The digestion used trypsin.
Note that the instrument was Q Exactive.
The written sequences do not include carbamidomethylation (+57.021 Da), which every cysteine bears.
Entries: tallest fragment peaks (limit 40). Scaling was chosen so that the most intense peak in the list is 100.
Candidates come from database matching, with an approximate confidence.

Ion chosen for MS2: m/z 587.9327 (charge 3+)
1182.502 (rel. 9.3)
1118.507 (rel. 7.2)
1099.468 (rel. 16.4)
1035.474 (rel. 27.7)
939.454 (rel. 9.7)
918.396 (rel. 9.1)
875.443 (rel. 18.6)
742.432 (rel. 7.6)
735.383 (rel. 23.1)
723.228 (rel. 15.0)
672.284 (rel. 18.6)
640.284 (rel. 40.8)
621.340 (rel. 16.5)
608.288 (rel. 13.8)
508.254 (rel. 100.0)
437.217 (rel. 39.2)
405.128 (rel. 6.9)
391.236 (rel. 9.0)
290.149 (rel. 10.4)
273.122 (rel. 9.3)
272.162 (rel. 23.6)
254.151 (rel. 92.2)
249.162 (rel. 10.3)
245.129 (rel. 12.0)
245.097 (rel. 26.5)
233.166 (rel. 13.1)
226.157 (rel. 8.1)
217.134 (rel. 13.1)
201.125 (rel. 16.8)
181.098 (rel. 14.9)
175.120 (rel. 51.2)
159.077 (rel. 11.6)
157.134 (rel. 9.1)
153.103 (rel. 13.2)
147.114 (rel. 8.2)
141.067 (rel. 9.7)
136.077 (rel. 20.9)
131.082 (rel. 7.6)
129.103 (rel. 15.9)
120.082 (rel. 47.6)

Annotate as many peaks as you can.
m/z 175.120: y1 +R
m/z 290.149: y2 +D
m/z 437.217: y3 +F
m/z 508.254: y4 +A
m/z 621.340: y5 +L
m/z 735.383: y6 +N
m/z 1099.468: y9 +CGM(ox)
m/z 672.284: y11²⁺ +PM(ox)
m/z 159.077: b2 +GT
m/z 272.162: b3 +L
m/z 273.122: y2-NH3
m/z 875.443: y8-CH4SO
m/z 1035.474: y9-CH4SO
m/z 640.284: y11-CH4SO²⁺
m/z 141.067: b2-H2O
m/z 254.151: b3-H2O
m/z 131.082: a2
m/z 217.134: internal-FP-CO
m/z 245.097: internal-PM(ox)
m/z 245.129: internal-FP
m/z 405.128: internal-PM(ox)C
m/z 723.228: internal-PM(ox)CGM(ox)N
m/z 120.082: immonium F

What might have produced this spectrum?
GTLFPM(ox)CGM(ox)NLAFDR (very strong)

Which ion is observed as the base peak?
m/z 508.254 represents y4, namely the last 4 residues (AFDR), charge 1+.

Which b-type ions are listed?
b2 and b3.